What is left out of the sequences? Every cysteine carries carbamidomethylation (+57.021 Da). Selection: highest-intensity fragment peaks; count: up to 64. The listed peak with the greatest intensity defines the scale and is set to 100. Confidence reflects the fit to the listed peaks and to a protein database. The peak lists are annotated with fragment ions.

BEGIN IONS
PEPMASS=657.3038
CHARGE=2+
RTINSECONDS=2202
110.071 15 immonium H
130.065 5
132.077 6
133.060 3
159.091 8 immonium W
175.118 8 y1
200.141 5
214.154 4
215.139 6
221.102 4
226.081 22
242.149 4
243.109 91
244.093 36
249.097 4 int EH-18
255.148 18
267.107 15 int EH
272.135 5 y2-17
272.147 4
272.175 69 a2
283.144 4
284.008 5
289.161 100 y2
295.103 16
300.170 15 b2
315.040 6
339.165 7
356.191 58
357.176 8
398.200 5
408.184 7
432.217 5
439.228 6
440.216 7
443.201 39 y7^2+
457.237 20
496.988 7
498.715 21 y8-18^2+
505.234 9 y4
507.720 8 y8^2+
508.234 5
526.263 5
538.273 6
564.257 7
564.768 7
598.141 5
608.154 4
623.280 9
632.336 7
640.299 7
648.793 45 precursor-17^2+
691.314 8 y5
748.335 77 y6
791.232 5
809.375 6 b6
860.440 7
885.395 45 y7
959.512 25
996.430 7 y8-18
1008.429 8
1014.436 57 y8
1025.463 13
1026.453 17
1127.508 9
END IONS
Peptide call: WIEHGWTDNR
Confidence in the match: very high, 99%
Modified residues: none | Calculated mass: 1312.5949 Da | Bonds covered: 7 of 9 | Species: Homo sapiens

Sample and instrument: Sample source (organism): Homo sapiens. Ion dissociation was performed by HCD.